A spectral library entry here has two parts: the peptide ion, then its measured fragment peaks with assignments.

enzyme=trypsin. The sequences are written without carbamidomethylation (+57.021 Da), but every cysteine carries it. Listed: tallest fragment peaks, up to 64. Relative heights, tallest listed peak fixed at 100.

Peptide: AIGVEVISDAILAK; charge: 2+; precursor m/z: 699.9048
242.145;26% (b3),
286.131;18%,
308.154;17%,
313.216;28%,
331.229;26% (y3),
341.214;47% (b4),
358.179;27%,
375.157;25%,
385.204;66% (int. GVEV),
387.183;50% (int. ISDA),
425.238;19%,
429.226;25%,
444.318;25% (y4),
456.232;23%,
467.281;15%,
470.247;9%,
500.273;16%,
515.350;16% (y5),
516.358;23%,
524.298;21%,
551.305;44% (b6-H2O),
554.367;16%,
571.297;21%,
572.358;7%,
576.815;9%,
591.338;20%,
594.314;49%,
597.863;10%,
599.336;11% (y12-NH3 2+),
608.858;17%,
612.332;13%,
630.373;23% (y6),
631.377;24%,
632.026;14%,
653.347;23%,
654.426;8%,
665.391;25%,
669.375;48%,
690.842;17%,
694.413;7%,
717.407;68% (y7),
717.429;17%,
721.821;7%,
729.452;16%,
747.388;11%,
830.496;100% (y8),
937.483;24% (b10-H2O),
1058.591;15%,
1058.620;35% (y10),
1061.428;7%,
1082.597;9%,
1214.751;16%
P(correct): 99%

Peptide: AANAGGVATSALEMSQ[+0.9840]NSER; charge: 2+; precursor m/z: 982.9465
442.198;1% (b6),
453.201;2%,
469.234;2%,
472.239;1%,
505.231;3% (y4),
513.276;5% (a7),
523.251;1% (b7-H2O),
524.241;7% (b7-NH3),
541.264;7% (b7),
584.308;1% (a8),
595.281;3% (b8-NH3),
612.277;1%,
612.302;6% (b8),
634.288;1% (y5),
635.275;1%,
695.341;3% (b9-H2O),
697.338;1%,
713.349;2% (b9),
721.306;5% (y6),
782.372;2% (b10-H2O),
800.388;1% (b10),
819.874;2%,
852.349;4% (y7),
853.401;2% (b11-H2O),
854.332;1%,
871.422;3% (b11),
967.468;1% (b12-NH3),
1094.487;2% (y9),
1805.808;6% (y18-NH3),
1822.816;3% (y18),
1945.887;7%,
1947.863;6%,
1964.886;100% (prec)
P(correct): 90%
Next best: AANAGGVATSALEMSQN[+0.9840]SER (confidence 5%)

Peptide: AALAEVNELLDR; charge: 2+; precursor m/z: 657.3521
243.135;6%,
256.159;30%,
260.100;6%,
290.140;13% (y2),
291.132;8%,
296.160;8%,
327.195;21%,
336.026;7%,
367.226;9%,
371.225;9%,
384.151;6%,
385.204;20% (int. ALAE),
385.240;10%,
386.251;6%,
387.264;6%,
403.227;13% (y3),
420.219;6%,
428.242;10%,
443.250;7%,
453.231;8%,
456.242;46% (b5),
469.293;8%,
484.279;9%,
488.263;6%,
499.263;12%,
510.289;6%,
511.249;6%,
511.292;9%,
516.309;34% (y4),
516.327;10%,
527.313;6% (a6),
528.336;19%,
529.753;7%,
538.304;8%,
538.322;18%,
544.288;8%,
555.310;22% (b6),
586.315;20% (y10 2+),
586.817;20% (y10 2+ iso1),
610.313;11%,
626.312;8%,
628.313;6%,
629.356;7%,
635.302;8%,
645.333;92%,
669.353;12% (b7),
758.418;7%,
759.394;100% (y6),
771.356;6%,
798.390;6% (b8),
813.416;9%,
824.468;7%,
835.470;6%,
840.449;6% (y7-H2O),
845.450;44%,
858.462;95% (y7),
911.477;54% (b9),
968.544;10%,
974.498;20%,
987.508;84% (y8),
1058.542;74% (y9),
1171.626;7% (y10),
1172.635;8% (y10 iso1),
1313.745;23%
P(correct): 99%

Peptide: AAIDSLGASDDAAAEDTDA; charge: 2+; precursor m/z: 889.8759
202.086;21%,
256.157;18%,
300.115;21%,
301.151;19%,
308.129;16%,
325.184;15%,
332.109;39% (int. DTD),
351.193;15%,
371.185;21% (b4),
374.187;21%,
387.148;49% (int. AAED),
387.180;17%,
417.159;21% (int. AEDT),
421.152;57% (y4),
428.251;15%,
440.210;47% (b5-H2O),
443.133;16%,
458.219;29% (b5),
514.179;17%,
515.239;44%,
526.293;18%,
531.191;15%,
532.184;66% (y5-H2O),
540.231;14%,
544.207;14%,
546.702;18%,
550.196;97% (y5),
553.289;60% (b6-H2O),
571.307;100% (b6),
579.750;17%,
615.278;18%,
621.232;98% (y6),
628.328;25% (b7),
646.268;17%,
656.252;35%,
682.340;31%,
692.264;20%,
692.282;21% (y7),
699.362;55% (b8),
712.339;25%,
750.378;23%,
786.383;14% (b9),
791.890;16%,
792.801;16%,
795.740;14%,
801.335;18%,
808.859;17%,
810.294;17%,
831.361;27%,
836.868;15%,
837.900;59%,
863.355;24%,
876.331;23%,
881.380;51% (prec-NH3 2+),
901.412;17% (b10),
998.448;37% (b11-H2O),
1016.463;16% (b11),
1062.559;15%,
1080.379;42% (y11),
1158.538;41% (b13),
1160.499;16%,
1574.681;55% (b17),
1778.797;66%,
1780.771;74%
P(correct): 99%